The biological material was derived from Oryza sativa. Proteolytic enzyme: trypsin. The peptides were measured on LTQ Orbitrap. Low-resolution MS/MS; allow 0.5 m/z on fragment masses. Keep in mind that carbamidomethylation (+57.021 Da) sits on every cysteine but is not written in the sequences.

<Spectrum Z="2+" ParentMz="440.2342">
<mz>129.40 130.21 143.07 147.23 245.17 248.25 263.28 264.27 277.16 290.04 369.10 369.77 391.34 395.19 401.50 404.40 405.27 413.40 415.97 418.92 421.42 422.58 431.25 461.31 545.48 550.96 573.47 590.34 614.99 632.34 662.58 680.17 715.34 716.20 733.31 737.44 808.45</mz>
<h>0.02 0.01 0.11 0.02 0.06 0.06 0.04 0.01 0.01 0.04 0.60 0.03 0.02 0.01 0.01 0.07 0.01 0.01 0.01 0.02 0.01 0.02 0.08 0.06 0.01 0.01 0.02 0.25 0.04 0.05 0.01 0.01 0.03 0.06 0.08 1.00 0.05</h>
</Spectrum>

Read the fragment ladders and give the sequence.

With a charge of 2+, the precursor at m/z 440.2342 amounts to 878.454 Da as a neutral molecule.

y ladder, read from the C-terminal end, beginning with water plus a proton (19.018):
y1 147.23: +128.21 = K/Q
y2 248.25: +101.02 = T
y4 461.31: +213.06 = tentatively G + R, or N + V, order unknown
y5 590.34: +129.03 = E
y6 737.44: +147.10 = F
y7 808.45: +71.01 = A
From the end of the y ladder to the whole peptide (MH+): 71.01 = A

The b ions, taken from the N-terminus, build up from a proton (1.007):
b2 143.07: +142.06 = a mass that would fit A + A
b3 290.04: +146.97 = F
b 632.34: +342.30 = tentatively R + W, order unknown
b 733.31: +100.97 = T
From the final b ion to the full peptide (MH+, water subtracted): 128.14 = K/Q

These singly charged ions give only part of the sequence: AAFE{213.06}T(K/Q).

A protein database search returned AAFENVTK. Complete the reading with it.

213.06 = NV (calculated 213.111)
Peptide mass: 878.450 Da (calculated).

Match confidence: 99%
Marked peaks:
b(2): 143.07
y(1): 147.23
y(2): 248.25
b(3): 290.04
y(6)++: 369.10
precursor-H2O++: 431.25
y(4): 461.31
y(5): 590.34
b(6): 632.34
b(7)-H2O: 715.34
b(7): 733.31
y(6): 737.44
y(7): 808.45